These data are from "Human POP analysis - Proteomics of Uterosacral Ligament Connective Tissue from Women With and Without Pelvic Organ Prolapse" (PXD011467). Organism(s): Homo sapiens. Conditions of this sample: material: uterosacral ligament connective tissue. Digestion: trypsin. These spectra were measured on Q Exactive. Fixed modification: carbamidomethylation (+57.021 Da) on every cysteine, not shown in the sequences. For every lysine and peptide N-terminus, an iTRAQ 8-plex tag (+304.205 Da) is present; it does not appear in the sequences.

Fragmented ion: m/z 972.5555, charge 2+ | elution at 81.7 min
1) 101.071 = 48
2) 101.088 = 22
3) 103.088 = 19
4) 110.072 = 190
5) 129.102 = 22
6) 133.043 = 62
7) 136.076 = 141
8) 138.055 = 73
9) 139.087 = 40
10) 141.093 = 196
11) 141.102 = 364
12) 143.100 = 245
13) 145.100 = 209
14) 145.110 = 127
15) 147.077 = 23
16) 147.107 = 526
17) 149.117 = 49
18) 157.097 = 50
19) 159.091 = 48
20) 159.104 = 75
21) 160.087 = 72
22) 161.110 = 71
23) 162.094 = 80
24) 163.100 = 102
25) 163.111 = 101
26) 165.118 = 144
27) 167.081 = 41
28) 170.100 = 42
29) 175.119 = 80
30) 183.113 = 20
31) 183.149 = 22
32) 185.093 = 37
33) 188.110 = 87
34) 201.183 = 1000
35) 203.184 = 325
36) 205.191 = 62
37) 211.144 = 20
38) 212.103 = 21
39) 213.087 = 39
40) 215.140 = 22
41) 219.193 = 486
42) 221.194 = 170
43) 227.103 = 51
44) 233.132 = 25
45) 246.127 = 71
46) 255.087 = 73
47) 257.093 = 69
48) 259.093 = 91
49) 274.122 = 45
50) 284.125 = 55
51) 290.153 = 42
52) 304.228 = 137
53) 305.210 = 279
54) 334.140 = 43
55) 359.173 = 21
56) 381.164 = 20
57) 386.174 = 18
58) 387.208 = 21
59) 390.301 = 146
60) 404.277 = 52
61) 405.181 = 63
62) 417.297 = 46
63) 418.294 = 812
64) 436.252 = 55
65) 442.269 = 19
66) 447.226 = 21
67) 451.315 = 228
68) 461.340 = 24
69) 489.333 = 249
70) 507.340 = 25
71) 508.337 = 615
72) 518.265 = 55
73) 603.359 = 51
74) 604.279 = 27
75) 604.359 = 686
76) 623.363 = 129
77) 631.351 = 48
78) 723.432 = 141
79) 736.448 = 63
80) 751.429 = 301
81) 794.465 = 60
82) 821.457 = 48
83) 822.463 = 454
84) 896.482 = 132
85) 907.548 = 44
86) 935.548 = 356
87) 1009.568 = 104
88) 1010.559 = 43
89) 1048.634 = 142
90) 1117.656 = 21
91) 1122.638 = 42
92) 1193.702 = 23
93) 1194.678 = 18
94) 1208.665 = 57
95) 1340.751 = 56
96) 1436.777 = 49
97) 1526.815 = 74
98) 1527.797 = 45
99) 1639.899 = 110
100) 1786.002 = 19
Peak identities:
* 451.32 = y1
* 508.34 = y2
* 623.36 = y3
* 736.45 = y4
* 896.48 = y5
* 1009.57 = y6
* 1122.64 = y7
* 1193.70 = y8
* 1340.75 = y9
* 1526.82 = y11
* 418.29 = b1
* 489.33 = b2
* 604.36 = b3
* 751.43 = b4
* 822.46 = b5
* 935.55 = b6
* 1048.63 = b7
* 1208.67 = b8
* 1436.78 = b10
* 390.30 = a1
* 461.34 = a2
* 723.43 = a4
* 794.47 = a5
* 907.55 = a6
* 334.14 = ADF internal
* 387.21 = LLC internal
* 447.23 = DFAL internal
* 133.04 = Imm-C(cam)
* 305.21 = intact tag
Best match: LADFALLCLDGK
Chance of being right: 0.99
Modifications: only the fixed ones; Formula: C74[13C]14H146N20[15N]2O24S; Calculated monoisotopic mass: 1943.1011 Da; Error: -2.4 ppm; Matched intensity: 44%; Bond coverage: 11 of 11; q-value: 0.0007; Protein: Lactotransferrin (LTF, P02788); Measured neutral mass: 1943.096 Da; Residues whose order the peaks leave open: none